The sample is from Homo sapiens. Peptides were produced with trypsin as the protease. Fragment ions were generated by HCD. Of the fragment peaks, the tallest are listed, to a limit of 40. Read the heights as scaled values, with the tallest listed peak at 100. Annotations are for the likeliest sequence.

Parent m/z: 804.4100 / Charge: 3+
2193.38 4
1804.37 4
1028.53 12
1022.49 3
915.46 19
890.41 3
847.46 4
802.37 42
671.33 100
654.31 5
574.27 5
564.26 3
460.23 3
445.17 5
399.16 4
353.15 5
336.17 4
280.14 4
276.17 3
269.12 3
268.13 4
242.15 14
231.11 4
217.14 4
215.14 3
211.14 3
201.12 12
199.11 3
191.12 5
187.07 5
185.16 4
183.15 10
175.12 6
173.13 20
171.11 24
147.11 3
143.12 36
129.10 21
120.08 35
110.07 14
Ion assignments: imm(F) = 120.08, int. VA-28 = 143.12, int. VA = 171.11, int. TV-28 = 173.13, y1 = 175.12, b2 = 187.07, int. TV = 201.12, int. PNG = 269.12, int. FK = 276.17, y6^2+ = 336.17, b4-18 = 445.17, y4 = 460.23, y5 = 574.27, y6-17 = 654.31, y6 = 671.33, y7 = 802.37, b8-18 = 890.41, y8 = 915.46, y9 = 1028.53
Ranking:
1. EGEFVAQFKFTVLLMPNGPMR: high, 90%
Formula: C111H171N27O29S2
Calculated mass: 2410.2177 Da
Error: -4.0 ppm
Explained intensity: 74%
Cleavages seen: 8 of 20
Protein: Proliferation-associated protein 2G4 (PA2G4, Q9UQ80)
Observed mass: 2410.208 Da
Residues whose order the peaks leave open: E1-G2, E3-V12, G18-M20